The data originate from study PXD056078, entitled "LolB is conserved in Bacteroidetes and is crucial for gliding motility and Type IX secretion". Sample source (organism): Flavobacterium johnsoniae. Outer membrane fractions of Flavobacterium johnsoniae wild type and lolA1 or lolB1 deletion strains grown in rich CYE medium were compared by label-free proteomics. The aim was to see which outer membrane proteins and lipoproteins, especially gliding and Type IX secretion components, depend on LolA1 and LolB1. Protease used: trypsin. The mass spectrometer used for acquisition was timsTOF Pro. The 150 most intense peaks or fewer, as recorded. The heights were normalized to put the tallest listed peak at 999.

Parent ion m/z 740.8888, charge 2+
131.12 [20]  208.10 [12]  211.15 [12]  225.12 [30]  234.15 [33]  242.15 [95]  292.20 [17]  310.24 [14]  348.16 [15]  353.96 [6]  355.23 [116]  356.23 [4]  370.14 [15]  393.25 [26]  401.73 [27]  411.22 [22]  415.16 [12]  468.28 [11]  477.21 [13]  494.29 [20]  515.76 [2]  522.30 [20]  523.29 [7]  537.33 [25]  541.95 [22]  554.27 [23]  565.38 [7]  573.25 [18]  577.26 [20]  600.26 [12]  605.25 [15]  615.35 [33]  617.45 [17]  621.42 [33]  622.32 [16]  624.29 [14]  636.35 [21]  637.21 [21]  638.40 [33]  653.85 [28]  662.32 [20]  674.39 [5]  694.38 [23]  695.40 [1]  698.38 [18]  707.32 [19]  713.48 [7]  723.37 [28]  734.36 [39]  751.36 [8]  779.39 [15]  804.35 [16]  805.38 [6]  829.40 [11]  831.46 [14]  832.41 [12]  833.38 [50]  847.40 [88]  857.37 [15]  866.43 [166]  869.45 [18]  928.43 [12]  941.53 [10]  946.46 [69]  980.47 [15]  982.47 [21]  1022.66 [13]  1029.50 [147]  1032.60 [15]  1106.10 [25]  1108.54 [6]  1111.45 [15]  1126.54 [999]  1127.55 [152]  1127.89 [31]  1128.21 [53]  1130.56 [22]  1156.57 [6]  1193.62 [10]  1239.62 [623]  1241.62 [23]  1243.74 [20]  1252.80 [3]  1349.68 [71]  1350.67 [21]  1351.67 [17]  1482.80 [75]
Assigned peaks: y3+ at 393.25; y4+ at 522.30; y6+ at 779.39; y7+ at 866.43; y8+ at 1029.50; y9+ at 1126.54; y10+ at 1239.62; b2+ at 242.15; b3+ at 355.23; b5+ at 615.35; y9-H2O+ at 1108.54; y11-H2O+ at 1349.68; y11-NH3+ at 1350.67; b2-NH3+ at 225.12; int(LP) at 211.15; int(PYS) at 348.16; b3+ 13C at 356.23; y9+ 13C at 1127.55; y11-NH3+ 13C at 1351.67
Best match: IQLPYSQEEVFK (99%)
PTMs: none | Molecular formula: C69H105N15O21 | Theoretical neutral mass: 1479.7609 Da | Bonds covered: 7 of 11 | Protein: DUF3810 domain-containing protein (Fjoh_2397, A5FHA1) | Location: 154-165 | Neutral mass: 1479.763 Da